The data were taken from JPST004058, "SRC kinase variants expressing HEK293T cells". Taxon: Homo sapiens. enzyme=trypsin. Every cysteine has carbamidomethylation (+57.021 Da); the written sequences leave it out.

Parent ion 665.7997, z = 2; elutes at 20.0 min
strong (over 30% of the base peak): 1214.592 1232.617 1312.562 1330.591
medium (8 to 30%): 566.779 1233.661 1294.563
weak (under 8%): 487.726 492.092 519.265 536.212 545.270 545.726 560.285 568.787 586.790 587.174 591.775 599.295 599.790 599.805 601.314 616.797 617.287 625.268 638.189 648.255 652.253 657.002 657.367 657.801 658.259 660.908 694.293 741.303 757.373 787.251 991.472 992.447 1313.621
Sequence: QISFNGS[Phospho]EGRR
Estimated confidence: good, 85%
Mods: phosphorylation on S7 | Calculated mass: 1329.5827 Da | Precursor mass error: +1.6 ppm | Explained intensity: 15% | Bond coverage: 1 of 10 | From protein: Chromodomain-helicase-DNA-binding protein 1 (CHD1, O14646) | Position in protein: 1079-1089 | Neutral mass: 1329.585 Da
Peak assignments: y9-H2O²⁺ 536.21; y6 741.30; y7-H3PO4 757.37; y9-H3PO4 991.47; precursor 1330.59